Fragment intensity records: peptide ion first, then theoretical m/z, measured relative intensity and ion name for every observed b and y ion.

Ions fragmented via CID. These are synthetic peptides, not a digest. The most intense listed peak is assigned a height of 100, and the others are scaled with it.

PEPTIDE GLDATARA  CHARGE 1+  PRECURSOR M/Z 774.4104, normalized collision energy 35
```
mz[286.140]=1 "b3"
mz[317.193]=2 "y3"
mz[357.177]=2 "b4"
mz[418.241]=15 "y4"
mz[458.225]=3 "b5"
mz[489.278]=100 "y5"
mz[529.262]=3 "b6"
mz[604.305]=4 "y6"
mz[685.363]=18 "b7"
```

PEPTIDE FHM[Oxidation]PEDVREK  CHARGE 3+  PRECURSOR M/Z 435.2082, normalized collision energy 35
```
mz[147.113]=2 "y1"
mz[266.166]=100 "y4++"
mz[285.135]=29 "b2"
mz[323.680]=10 "y5++"
mz[329.636]=3 "b5++"
mz[387.150]=2 "b6++"
mz[510.245]=38 "y8++"
mz[514.735]=3 "b8++"
mz[531.325]=4 "y4"
mz[578.774]=26 "y9++"
mz[646.352]=8 "y5"
mz[658.265]=2 "b5"
mz[773.292]=26 "b6"
mz[775.394]=2 "y6"
mz[872.447]=1 "y7"
```

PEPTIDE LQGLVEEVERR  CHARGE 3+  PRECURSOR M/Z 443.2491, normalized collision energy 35
```
mz[242.150]=9 "b2"
mz[344.690]=1 "y5++"
mz[409.212]=1 "y6++"
mz[458.746]=4 "y7++"
mz[511.324]=3 "b5"
mz[515.288]=3 "y8++"
mz[543.799]=100 "y9++"
mz[607.828]=14 "y10++"
```

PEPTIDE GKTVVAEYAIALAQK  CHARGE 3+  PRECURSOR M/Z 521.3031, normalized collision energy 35
```
mz[186.124]=2 "b2"
mz[243.158]=7 "b5++"
mz[265.668]=1 "y5++"
mz[275.171]=8 "y2"
mz[278.676]=2 "b6++"
mz[322.211]=15 "y6++"
mz[343.198]=5 "b7++"
mz[346.208]=25 "y3"
mz[357.729]=10 "y7++"
mz[386.240]=5 "b4"
mz[424.729]=16 "b8++"
mz[439.261]=20 "y8++"
mz[459.293]=52 "y4"
mz[460.248]=100 "b9++"
mz[485.308]=10 "b5"
mz[530.330]=59 "y5"
mz[539.301]=5 "y10++"
mz[552.308]=34 "b11++"
mz[556.345]=11 "b6"
mz[588.835]=5 "y11++"
mz[608.850]=46 "b12++"
mz[638.369]=4 "y12++"
mz[643.414]=62 "y6"
mz[644.369]=41 "b13++"
mz[685.388]=22 "b7"
mz[688.893]=7 "y13++"
mz[708.398]=26 "b14++"
mz[714.451]=18 "y7"
mz[752.940]=13 "y14++"
mz[848.451]=11 "b8"
mz[877.514]=4 "y8"
mz[919.488]=24 "b9"
mz[1103.609]=2 "b11"
```

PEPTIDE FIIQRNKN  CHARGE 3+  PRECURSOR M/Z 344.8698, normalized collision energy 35
```
mz[261.160]=34 "b2"
mz[266.154]=2 "y4++"
mz[330.183]=18 "y5++"
mz[386.725]=100 "y6++"
mz[443.267]=59 "y7++"
mz[450.774]=2 "b7++"
```